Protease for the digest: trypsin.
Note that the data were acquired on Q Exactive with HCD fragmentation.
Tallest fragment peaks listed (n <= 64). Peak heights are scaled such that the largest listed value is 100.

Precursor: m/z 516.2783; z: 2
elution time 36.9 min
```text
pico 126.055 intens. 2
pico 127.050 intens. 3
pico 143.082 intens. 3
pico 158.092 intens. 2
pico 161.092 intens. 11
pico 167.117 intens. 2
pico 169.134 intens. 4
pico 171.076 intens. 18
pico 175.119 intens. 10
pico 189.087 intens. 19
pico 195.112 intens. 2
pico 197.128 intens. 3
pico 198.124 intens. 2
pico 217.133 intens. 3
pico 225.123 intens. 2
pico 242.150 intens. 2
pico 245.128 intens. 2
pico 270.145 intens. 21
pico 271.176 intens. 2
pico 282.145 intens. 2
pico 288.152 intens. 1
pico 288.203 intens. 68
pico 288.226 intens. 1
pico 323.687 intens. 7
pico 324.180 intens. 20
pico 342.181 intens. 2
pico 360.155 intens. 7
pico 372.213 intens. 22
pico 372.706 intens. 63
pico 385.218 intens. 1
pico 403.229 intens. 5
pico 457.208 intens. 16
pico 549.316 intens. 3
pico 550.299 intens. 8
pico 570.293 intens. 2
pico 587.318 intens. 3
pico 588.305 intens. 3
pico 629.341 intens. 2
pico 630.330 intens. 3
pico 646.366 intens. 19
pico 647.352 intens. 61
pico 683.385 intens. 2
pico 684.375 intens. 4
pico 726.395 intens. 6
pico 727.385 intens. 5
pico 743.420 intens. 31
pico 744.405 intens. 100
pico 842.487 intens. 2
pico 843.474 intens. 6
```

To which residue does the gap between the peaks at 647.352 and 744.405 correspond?
With a residue mass of 97.053, proline (P) matches the gap of 97.053.

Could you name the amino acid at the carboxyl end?
R, arginine.

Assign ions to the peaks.
175.119 y1, 288.203 y2, 403.229 y3, 550.299 y4, 647.352 y5, 324.180 y5++, 744.405 y6, 372.706 y6++, 843.474 y7, 189.087 b2, 158.092 y1-NH3, 271.176 y2-NH3, 385.218 y3-H2O, 630.330 y5-NH3, 727.385 y6-NH3, 171.076 b2-H2O, 270.145 b3-H2O, 161.092 a2, 167.117 int. PP-CO, 169.134 int. VP-CO, 195.112 int. PP, 197.128 int. VP, 217.133 int. PF-CO, 245.128 int. PF, 342.181 int. PPF, 360.155 int. PFN[+0.9840], 457.208 int. PPFN[+0.9840], 570.293 int. PPFN[+0.9840]L

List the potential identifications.
TSVPPFN[+0.9840]LR
Certainty: 99%

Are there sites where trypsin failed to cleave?
No, none.

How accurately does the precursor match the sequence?
Referenced to the computed m/z of 516.2796, the error is -2.6 ppm.

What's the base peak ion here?
Ion: y6. m/z: 744.405. Corresponds to the last 6 residues (PPFNLR), charge 1+.